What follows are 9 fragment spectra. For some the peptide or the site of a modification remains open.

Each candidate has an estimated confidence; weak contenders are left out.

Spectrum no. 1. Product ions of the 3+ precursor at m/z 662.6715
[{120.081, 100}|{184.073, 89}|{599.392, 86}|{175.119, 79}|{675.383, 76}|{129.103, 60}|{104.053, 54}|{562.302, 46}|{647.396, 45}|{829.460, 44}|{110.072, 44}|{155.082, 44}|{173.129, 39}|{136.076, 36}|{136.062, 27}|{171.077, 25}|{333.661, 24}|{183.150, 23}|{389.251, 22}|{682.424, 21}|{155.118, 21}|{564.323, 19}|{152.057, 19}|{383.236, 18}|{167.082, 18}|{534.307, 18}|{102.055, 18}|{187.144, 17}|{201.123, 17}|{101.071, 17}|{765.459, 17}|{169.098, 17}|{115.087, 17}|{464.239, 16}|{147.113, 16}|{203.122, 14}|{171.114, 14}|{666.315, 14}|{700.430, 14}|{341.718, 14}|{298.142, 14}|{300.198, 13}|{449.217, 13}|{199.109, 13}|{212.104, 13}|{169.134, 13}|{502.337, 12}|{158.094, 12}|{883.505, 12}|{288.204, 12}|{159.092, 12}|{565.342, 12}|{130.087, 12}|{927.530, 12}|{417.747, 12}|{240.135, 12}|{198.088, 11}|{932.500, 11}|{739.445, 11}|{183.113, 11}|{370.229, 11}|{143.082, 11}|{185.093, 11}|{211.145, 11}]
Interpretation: YRELIPGMGSTT(ph)PITIR at M+1
Assignment confidence: 55%
Also possible: YRELIPGMGS(ph)TTPITIR at M+1 [30%]; YRELIPGMGST(ph)TPITIR at M+1 [10%]
Species: Neurospora crassa
Fragment assignments (best match): E immonium (102.06), M immonium (104.05), Y immonium (136.08), y1-NH3 (158.09), y1 (175.12), y2 (288.20), y5^2 (300.20), y6-H3PO4^2 (341.72), y3 (389.25), b3 (449.22), y4 (502.34), a4 (534.31), b4 (562.30), y5 (599.39), b5 (675.38), y6-H3PO4 (682.42), b7 (829.46), y9-H3PO4 (927.53)

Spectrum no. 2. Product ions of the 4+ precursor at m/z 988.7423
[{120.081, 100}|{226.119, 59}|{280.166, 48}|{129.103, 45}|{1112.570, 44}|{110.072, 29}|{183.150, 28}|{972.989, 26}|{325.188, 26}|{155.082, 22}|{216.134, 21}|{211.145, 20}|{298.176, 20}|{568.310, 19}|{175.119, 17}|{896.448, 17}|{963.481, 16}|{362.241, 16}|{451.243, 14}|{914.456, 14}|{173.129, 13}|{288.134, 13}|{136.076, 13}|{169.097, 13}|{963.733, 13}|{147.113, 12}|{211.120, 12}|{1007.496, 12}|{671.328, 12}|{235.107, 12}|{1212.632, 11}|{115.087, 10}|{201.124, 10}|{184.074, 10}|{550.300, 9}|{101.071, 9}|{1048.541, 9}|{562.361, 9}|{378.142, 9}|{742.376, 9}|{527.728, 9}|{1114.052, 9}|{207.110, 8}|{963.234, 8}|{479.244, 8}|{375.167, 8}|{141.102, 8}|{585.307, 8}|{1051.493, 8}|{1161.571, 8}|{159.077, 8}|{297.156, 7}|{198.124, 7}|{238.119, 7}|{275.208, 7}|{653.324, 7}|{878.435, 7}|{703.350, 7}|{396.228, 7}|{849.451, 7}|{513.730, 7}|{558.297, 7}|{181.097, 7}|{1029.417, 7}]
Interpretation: ATAPQVSTSAPLSFASLPLS(ph)PAVGRWDDEVEESISKK at M+1
Assignment confidence: 90%
Also possible: -
Formula: C171H273N44O61P; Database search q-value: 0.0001; Species: Neurospora crassa
Fragment assignments: Q immonium (101.07), F immonium (120.08), y1-H2O (129.10), int. AP-CO (141.10), y1 (147.11), b2-H2O (155.08), int. SA (159.08), int. AP (169.10), int. LS-CO (173.13), int. PL-CO (183.15), int. LS (201.12), int. PL (211.15), a3 (216.13), b3-H2O (226.12), int. SF (235.11), y2 (275.21), int. PLS-H2O (280.17), int. APQ (297.16), int. PLS (298.18), int. PQV (325.19), y3 (362.24), int. PLS(ph) (378.14), int. APQV (396.23), b6-H2O (550.30), y5 (562.36), b6 (568.31), b10-H2O (896.45), b10 (914.46), y17^2 (972.99), y18-H3PO4^2 (1007.50), y20-H3PO4^2 (1112.57), y22-H3PO4^2 (1212.63)

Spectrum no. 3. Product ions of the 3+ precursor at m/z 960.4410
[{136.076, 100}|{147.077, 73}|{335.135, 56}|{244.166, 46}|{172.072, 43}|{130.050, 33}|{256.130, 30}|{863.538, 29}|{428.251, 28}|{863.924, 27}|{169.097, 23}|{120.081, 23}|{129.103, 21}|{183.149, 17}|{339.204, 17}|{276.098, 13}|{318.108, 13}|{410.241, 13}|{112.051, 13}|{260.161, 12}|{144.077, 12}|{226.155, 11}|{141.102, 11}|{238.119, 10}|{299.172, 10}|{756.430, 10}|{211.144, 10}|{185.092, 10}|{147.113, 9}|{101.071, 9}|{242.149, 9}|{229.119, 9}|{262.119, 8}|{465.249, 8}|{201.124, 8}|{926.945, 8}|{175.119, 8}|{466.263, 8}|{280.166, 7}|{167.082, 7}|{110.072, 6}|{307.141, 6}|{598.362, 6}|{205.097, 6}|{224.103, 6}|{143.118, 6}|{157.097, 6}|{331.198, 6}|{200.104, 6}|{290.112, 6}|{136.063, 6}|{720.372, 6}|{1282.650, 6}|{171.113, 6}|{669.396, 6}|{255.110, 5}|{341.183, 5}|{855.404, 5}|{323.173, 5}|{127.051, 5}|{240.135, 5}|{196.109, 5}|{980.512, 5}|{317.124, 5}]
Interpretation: NGYPASPIQGS(ph)PPSYSSQSHSAGLPSPK at M+1
Assignment confidence: 70%
Also possible: NGYPAS(ph)PIQGSPPSYSSQSHSAGLPSPK at M+1 [15%]
Species: Neurospora crassa
Fragment assignments (best match): Q immonium (101.07), H immonium (110.07), y1-H2O (129.10), Y immonium (136.08), int. PA-CO (141.10), int. GL-CO (143.12), a2 (144.08), y1 (147.11), y3-H2O^2 (157.10), int. SP-H2O (167.08), int. PA (169.10), int. GL (171.11), b2 (172.07), int. PI-CO (183.15), int. SP (185.09), int. PI (211.14), y2-H2O (226.16), int. PAS-H2O (238.12), int. IQ (242.15), y2 (244.17), int. PAS (256.13), int. IQG (299.17), a3 (307.14), b3-H2O (317.12), b3-NH3 (318.11), y3 (331.20), b3 (335.14), int. PIQ (339.20), y4-H2O (410.24), y4 (428.25), int. PASPI (466.26), y6 (598.36), y7 (669.40), y8 (756.43), y17-NH3^2 (855.40), y17^2 (863.92), y19-H3PO4^2 (926.95), y10 (980.51), y13 (1282.65)

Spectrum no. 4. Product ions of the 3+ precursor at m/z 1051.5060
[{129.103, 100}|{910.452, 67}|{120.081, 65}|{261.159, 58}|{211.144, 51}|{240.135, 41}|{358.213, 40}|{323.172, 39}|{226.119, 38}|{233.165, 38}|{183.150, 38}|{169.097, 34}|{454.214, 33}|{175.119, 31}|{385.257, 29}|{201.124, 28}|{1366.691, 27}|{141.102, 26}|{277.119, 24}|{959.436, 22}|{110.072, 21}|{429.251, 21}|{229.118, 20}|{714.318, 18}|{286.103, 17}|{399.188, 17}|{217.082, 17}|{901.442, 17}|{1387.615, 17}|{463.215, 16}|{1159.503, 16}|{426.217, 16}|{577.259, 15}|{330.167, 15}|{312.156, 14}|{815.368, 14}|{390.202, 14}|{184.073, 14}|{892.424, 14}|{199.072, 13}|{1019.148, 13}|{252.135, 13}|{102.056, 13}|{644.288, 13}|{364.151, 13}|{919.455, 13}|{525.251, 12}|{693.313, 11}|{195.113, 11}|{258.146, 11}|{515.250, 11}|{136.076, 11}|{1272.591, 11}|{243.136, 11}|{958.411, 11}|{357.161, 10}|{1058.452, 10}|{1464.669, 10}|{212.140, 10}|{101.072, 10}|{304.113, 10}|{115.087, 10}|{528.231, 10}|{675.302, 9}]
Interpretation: LFESSELPLFAPPQMPAATSNHSFS(ph)PIR at M+1
Assignment confidence: 55%
Also possible: LFESSELPLFAPPQMPAATSNHS(ph)FSPIR at M+1 [20%]; LFESSELPLFAPPQMPAATS(ph)NHSFSPIR at M+1 [10%]; LFESSELPLFAPPQMPAAT(ph)SNHSFSPIR at M+1 [5%]
Species: Neurospora crassa
Fragment assignments (best match): Q immonium (101.07), E immonium (102.06), H immonium (110.07), F immonium (120.08), y1 (175.12), a2 (233.17), int. PAA (240.14), b2 (261.16), int. ESS-H2O (286.10), int. ESS (304.11), int. SEL-H2O (312.16), int. PPQ (323.17), int. SEL (330.17), int. PQM (357.16), int. PLF (358.21), int. FES (364.15), y3 (385.26), b3 (390.20), int. PLFA (429.25), int. PPQM (454.21), int. PQMPA (525.25), b6-H2O (675.30), b6 (693.31), y17-H3PO4^2 (910.45), y17^2 (959.44), y13-H3PO4 (1366.69), y13 (1464.67)

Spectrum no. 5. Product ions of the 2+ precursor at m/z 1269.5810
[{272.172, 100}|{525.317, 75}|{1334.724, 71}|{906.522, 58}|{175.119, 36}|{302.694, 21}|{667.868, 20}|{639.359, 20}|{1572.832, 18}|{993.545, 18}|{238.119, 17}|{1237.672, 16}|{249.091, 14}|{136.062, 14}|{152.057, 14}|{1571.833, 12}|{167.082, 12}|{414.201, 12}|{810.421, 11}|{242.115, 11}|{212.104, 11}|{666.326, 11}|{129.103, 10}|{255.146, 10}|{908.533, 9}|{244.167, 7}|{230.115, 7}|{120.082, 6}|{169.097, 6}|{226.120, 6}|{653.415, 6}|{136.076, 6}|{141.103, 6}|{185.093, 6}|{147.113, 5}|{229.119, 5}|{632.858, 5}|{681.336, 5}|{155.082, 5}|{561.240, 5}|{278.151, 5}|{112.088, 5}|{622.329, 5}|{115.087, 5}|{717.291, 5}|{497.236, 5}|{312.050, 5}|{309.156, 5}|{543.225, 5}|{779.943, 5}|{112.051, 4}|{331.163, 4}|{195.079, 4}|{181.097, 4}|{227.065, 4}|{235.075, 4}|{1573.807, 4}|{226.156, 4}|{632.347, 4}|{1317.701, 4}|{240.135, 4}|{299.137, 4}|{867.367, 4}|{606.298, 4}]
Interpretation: TSAATM(ox)SSNPGT(ph)PPFSPGLNPGVPR at M+2
Assignment confidence: 80%
Also possible: -
Fragment assignments: R-NH3 immonium (112.09), F immonium (120.08), int. PG (155.08), int. SP-H2O (167.08), y1 (175.12), int. SP (185.09), int. NP (212.10), int. SAA (230.12), int. M(ox)S (235.08), b3-H2O (242.12), int. TM(ox) (249.09), y2-NH3 (255.15), y2 (272.17), int. SNP (299.14), b4 (331.16), b5-H2O (414.20), y5 (525.32), b6-H2O (561.24), y6-NH3 (622.33), y6 (639.36), y13^2 (667.87), b9 (867.37), y9 (906.52), y10 (993.55), y12 (1237.67), y13-NH3 (1317.70), y13 (1334.72), y16-H3PO4 (1571.83), y16-H3PO4 M+1 (1572.83)

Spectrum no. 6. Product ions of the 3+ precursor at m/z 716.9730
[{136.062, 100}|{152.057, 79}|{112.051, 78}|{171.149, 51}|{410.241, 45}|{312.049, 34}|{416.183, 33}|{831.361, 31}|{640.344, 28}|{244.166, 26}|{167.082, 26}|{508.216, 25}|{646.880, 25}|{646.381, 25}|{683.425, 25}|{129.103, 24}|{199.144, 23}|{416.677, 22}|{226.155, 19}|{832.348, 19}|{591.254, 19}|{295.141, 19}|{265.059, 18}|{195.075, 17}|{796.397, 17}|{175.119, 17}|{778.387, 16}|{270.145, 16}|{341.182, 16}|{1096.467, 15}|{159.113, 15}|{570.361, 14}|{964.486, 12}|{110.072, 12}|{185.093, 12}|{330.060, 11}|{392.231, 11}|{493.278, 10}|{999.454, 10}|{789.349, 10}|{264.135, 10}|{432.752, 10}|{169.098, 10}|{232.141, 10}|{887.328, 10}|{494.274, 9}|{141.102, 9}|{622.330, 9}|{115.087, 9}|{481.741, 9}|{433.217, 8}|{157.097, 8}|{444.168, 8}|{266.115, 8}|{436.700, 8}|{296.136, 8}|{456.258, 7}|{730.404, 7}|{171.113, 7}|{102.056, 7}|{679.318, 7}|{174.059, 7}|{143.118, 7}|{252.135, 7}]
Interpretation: VVTGHSNTVSVT(ph)PTT(ph)PS(ph)PK
Assignment confidence: 65%
Also possible: VVTGHSNTVS(ph)VTPTT(ph)PS(ph)PK [20%]
Species: Neurospora crassa
Fragment assignments (best match): H immonium (110.07), y1-H2O (129.10), y3-H3PO4^2 (157.10), a2 (171.15), b2 (199.14), y2-H2O (226.16), y2 (244.17), int. TGH (296.14), y4-H3PO4 (410.24), y7^2 (444.17), b5 (494.27), y4 (508.22), y5-H3PO4 (591.25), b8-H2O (778.39), y7-H3PO4 (789.35), b8 (796.40), y7 (887.33), b10-H2O (964.49)

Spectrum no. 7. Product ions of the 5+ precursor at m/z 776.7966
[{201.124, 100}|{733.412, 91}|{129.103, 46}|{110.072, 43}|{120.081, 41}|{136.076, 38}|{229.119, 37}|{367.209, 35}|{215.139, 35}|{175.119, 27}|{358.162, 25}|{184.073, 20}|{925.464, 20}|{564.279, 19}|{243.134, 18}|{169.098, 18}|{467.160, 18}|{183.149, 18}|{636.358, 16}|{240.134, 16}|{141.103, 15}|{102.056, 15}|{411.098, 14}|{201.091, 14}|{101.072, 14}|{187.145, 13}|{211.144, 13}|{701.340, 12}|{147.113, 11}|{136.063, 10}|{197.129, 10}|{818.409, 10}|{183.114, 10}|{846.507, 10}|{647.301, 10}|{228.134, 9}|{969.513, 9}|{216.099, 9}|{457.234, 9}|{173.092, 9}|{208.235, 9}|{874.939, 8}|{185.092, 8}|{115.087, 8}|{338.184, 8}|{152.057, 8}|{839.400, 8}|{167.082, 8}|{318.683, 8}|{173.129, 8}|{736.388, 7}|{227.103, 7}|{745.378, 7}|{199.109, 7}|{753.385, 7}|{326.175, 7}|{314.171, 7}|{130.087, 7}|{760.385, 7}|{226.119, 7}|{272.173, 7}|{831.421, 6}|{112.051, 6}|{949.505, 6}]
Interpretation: DIEVQKSPS(ph)PAAELDVTEIQHLHSSQIIPPHVQR at M+1
Assignment confidence: 30%
Also possible: DIEVQKS(ph)PSPAAELDVTEIQHLHSSQIIPPHVQR at M+1 [25%]
Fragment assignments (best match): Q immonium (101.07), E immonium (102.06), H immonium (110.07), y1 (175.12), a2 (201.12), b2 (229.12), int. PAA (240.13), int. AEL (314.17), y5^2 (318.68), int. LHS (338.18), b3 (358.16), y6^2 (367.21), b4 (457.23), y5 (636.36), y6 (733.41), b16-H3PO4^2 (831.42)

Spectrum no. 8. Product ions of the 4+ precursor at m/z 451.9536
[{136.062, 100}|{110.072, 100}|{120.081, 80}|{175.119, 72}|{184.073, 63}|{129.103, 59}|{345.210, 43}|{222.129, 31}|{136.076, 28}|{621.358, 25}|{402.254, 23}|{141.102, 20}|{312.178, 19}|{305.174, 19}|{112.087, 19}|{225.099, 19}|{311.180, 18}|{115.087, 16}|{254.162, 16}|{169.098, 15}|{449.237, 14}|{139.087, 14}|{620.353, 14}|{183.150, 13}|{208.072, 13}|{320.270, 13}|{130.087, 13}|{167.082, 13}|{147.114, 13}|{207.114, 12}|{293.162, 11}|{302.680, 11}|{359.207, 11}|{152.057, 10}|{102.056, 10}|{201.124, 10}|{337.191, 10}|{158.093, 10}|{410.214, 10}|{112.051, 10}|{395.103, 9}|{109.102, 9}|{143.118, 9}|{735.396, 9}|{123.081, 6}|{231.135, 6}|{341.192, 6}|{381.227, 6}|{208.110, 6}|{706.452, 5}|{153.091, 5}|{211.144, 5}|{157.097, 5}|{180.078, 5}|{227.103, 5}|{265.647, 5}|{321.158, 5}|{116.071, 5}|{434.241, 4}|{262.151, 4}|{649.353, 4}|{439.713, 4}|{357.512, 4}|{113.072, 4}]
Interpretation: RPSS(ph)PSSFNDSLHHR at M+1
Assignment confidence: 65%
Also possible: RPSSPSS(ph)FNDSLHHR at M+1 [10%]; RPSSPS(ph)SFNDSLHHR at M+1 [10%]
Species: Neurospora crassa
Fragment assignments (best match): H immonium (110.07), R-NH3 immonium (112.09), F immonium (120.08), y1-NH3 (158.09), y1 (175.12), b2 (254.16), y2 (312.18), b3 (341.19), b4-H3PO4 (410.21), y7^2 (439.71), y3 (449.24), y5 (649.35)

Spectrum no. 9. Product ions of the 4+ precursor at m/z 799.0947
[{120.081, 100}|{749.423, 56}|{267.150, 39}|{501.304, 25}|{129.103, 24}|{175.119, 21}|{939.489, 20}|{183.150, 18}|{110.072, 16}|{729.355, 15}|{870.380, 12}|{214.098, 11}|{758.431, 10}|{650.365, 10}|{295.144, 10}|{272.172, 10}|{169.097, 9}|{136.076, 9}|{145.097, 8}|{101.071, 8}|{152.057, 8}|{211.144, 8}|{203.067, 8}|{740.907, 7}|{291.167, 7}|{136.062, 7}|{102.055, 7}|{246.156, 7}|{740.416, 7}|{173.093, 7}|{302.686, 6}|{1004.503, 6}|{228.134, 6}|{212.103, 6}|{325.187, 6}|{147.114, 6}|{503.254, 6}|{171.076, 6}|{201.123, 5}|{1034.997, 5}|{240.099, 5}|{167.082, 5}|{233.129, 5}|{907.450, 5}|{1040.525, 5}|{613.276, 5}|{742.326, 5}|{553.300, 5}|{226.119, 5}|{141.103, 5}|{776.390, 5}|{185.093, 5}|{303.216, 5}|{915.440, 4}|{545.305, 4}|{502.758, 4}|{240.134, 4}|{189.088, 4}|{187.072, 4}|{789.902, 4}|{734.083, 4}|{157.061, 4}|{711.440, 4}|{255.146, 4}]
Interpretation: FFSDEGASSSADQDVHS(ph)PAHTPLPEQEAR at M+1
Assignment confidence: 70%
Also possible: FFSDEGASSSADQDVHSPAHT(ph)PLPEQEAR at M+1 [5%]
Fragment assignments (best match): Q immonium (101.07), E immonium (102.06), H immonium (110.07), F immonium (120.08), y1 (175.12), y2 (246.16), a2 (267.15), b2 (295.14), y4 (503.25), y6 (729.36), y14-H3PO4^2 (776.39), y8 (939.49)

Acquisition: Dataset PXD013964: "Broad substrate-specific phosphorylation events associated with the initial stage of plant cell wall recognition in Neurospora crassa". The sample material stems from Neurospora crassa. The protein sample was treated with trypsin for digestion. Acquired on Q Exactive.